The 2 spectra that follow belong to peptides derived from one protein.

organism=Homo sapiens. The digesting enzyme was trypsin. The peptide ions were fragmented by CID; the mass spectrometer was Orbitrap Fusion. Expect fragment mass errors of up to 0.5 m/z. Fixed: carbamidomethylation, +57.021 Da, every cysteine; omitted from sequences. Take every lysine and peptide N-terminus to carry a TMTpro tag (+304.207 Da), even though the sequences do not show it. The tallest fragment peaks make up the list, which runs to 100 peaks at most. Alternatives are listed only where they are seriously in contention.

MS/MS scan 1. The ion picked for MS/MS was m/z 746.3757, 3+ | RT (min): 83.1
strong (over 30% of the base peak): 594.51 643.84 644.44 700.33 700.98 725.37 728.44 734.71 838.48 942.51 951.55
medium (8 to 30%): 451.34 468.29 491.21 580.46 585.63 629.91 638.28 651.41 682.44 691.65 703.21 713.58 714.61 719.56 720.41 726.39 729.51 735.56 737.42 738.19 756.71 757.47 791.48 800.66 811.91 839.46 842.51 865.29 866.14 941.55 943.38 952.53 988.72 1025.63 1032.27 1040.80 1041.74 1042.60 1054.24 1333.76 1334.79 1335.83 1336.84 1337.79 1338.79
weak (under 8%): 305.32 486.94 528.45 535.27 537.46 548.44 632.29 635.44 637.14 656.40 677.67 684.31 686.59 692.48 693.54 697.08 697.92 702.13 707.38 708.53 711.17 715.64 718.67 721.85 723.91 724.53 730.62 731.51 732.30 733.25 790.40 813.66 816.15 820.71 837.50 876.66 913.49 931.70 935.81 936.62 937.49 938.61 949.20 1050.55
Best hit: HQSVTDTNVILSM(ox)DNSR [0.99]
Labelled peaks:
  486.94 b6^2
  491.21 y4
  537.46 b7^2
  594.51 b8^2
  638.28 y5
  643.84 b9^2
  700.33 b10^2
  707.38 y6-18
  725.37 y6
  726.39 y6 M+1
  800.66 b12^2
  838.48 y7
  839.46 y7 M+1
  931.70 b14^2
  951.55 y8
  952.53 y8 M+1
  988.72 b15^2
  1032.27 b16^2
  1050.55 y9

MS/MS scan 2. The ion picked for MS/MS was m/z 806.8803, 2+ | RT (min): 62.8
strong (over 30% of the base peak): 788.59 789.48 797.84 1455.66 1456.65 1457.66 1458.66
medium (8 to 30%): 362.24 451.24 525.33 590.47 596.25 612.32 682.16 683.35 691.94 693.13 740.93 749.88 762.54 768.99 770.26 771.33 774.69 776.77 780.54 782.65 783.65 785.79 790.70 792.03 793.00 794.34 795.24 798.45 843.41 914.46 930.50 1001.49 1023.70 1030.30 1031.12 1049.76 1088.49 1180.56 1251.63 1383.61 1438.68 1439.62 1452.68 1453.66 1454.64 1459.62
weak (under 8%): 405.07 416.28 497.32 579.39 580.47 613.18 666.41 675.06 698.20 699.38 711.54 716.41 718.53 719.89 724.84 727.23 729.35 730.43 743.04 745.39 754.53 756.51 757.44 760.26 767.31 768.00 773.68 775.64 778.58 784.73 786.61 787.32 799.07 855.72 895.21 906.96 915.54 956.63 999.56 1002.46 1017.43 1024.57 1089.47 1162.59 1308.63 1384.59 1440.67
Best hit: GYSSGSSSYGSGGR [0.99]
Labelled peaks:
  362.24 b1
  416.28 y5-17
  497.32 a2
  525.33 b2
  579.39 y6-17
  596.25 y6
  612.32 b3
  613.18 b3 M+1
  666.41 y7-17
  683.35 y7
  756.51 b5
  757.44 b5 M+1
  770.26 y8
  797.84 p-18^2
  843.41 b6
  914.46 y10
  915.54 y10 M+1
  930.50 b7
  999.56 b8-18
  1001.49 y11
  1002.46 y11 M+1
  1017.43 b8
  1088.49 y12
  1089.47 y12 M+1
  1162.59 b9-18
  1180.56 b9
  1251.63 y13
  1438.68 b13
  1439.62 b13 M+1

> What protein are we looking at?
Keratin, type II cytoskeletal 2 epidermal (KRT2, P35908).

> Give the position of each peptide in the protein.
HQSVTDTNVILSMDNSR (325-341), GYSSGSSSYGSGGR (531-544).

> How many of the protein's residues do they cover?
Sequence coverage is 5% (31 of 639 residues).